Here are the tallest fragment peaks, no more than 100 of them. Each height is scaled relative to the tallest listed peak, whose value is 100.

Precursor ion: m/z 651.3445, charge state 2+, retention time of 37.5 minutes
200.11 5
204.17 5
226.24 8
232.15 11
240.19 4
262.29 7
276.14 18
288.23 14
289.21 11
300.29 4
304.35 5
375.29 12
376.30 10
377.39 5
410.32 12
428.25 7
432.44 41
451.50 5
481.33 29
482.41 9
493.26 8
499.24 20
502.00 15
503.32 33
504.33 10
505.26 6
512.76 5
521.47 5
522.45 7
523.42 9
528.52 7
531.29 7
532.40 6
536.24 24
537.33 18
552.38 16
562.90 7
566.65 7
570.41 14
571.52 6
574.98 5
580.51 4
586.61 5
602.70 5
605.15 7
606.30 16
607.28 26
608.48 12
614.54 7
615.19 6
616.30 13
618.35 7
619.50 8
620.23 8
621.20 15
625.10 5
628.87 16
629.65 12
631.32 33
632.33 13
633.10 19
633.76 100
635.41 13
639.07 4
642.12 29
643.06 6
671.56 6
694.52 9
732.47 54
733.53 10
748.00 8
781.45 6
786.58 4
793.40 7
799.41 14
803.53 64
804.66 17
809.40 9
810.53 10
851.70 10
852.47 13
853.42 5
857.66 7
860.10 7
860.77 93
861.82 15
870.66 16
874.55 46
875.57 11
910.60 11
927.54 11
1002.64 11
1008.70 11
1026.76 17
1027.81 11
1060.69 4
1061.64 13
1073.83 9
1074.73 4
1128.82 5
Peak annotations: 276.14 = y(2) +TR; 375.29 = y(3) +V; 432.44 = y(4) +G; 503.32 = y(5) +A; 631.32 = y(6) +Q; 732.47 = y(7) +T; 803.53 = y(8) +A; 874.55 = y(9) +A; 1002.64 = y(10) +Q; 502.00 = y(10)++; 1073.83 = y(11) +A; 300.29 = b(3) +EVA; 428.25 = b(4) +Q; 499.24 = b(5) +A; 570.41 = b(6) +A; 671.56 = b(7) +T; 799.41 = b(8) +Q; 870.66 = b(9) +A; 927.54 = b(10) +G; 1026.76 = b(11) +V; 410.32 = b(4)-H2O; 481.33 = b(5)-H2O; 552.38 = b(6)-H2O; 781.45 = b(8)-H2O; 852.47 = b(9)-H2O; 1008.70 = b(11)-H2O; 504.33 = y(5) iso1; 571.52 = b(6) iso1; 632.33 = y(6) iso1; 733.53 = y(7) iso1; 804.66 = y(8) iso1; 875.57 = y(9) iso1; 1027.81 = b(11) iso1; 1074.73 = y(11) iso1
Possible sequences:
- EVAQAATQAGVTR, 0.99
Modifications: none
Monoisotopic mass: 1300.6735 Da
Precursor error: +0.7 ppm
Explained intensity: 44%
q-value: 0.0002
Protein: Class II glutamine amidotransferase domain protein (MXAN_2748, Q1D8Q8)
Species: Myxococcus xanthus
Order taken from the database: E1-V2, T12-R13

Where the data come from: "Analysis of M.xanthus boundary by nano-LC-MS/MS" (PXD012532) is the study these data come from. Material from Myxococcus xanthus DK 1622 was analysed. Proteomics of Myxococcus xanthus colony boundaries formed between wild-type DK1622 and the incompatible immunity mutant ΔMXAN_0049 on agar plates. Cells from the boundary zone are compared with cells from non-boundary interaction zones (DK1622 against DK1622 and ΔMXAN_0049 against ΔMXAN_0049), with three biological replicates each. Recorded for this sample: strain: DK1622; material: colony cells from interaction zone; medium: CTT agar (1.5%); pairing: wild type with wild type (non-boundary); genotype: wild type. Enzyme: trypsin. Acquired on LTQ Orbitrap Velos with CID. Fragment masses are of low resolution, good to about 0.5 m/z.